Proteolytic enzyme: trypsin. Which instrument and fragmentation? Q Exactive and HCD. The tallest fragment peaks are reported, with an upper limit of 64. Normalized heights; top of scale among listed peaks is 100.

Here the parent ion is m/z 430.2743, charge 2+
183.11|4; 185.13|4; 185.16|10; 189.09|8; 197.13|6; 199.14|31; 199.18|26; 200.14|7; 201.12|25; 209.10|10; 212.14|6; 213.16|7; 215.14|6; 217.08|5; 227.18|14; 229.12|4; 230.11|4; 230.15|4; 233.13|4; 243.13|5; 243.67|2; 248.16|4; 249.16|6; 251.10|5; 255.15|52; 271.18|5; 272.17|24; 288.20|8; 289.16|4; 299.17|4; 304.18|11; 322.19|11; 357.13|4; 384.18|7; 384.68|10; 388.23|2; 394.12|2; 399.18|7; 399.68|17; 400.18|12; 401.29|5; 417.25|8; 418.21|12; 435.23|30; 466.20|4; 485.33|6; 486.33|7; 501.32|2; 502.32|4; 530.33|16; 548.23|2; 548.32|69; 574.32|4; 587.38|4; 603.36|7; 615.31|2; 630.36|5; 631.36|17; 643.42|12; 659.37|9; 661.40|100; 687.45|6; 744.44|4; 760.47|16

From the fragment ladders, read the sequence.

The precursor, m/z 430.2743 with charge state 2+, has neutral mass 858.534 Da.

Reading the y ions from the C-terminus, with water plus a proton (19.018) as the start:
y2 272.17: +253.15 = a gap consistent with P + R
y3 435.23: +163.06 = Y
y4 548.32: +113.09 = L/I
y5 661.40: +113.08 = L/I
y6 760.47: +99.07 = V
Interval from the last y ion to the full peptide (MH+): 99.07 = V

Sequence with mass gaps: VVLLY[253.15 Da]. Each L may be isoleucine.

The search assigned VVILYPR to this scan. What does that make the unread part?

Gap 253.15 -> PR (253.154)
Its calculated mass is 858.533 Da, and the precursor gives 858.534.

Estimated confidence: 99%
Fragment assignments: int(VI-CO) at 185.16, b2+ at 199.14, int(VI) at 213.16, y2-NH3+ at 255.15, y2+ at 272.17, y3-NH3+ at 418.21, y3+ at 435.23, y4+ at 548.32, y5+ at 661.40, y6+ at 760.47
Looks chimeric with: LIELVGGR/2 at m/z 428.77, with b2+ at 227.18, y3+ at 289.16, y4+ at 388.23, y5+ at 501.32, y6+ at 630.36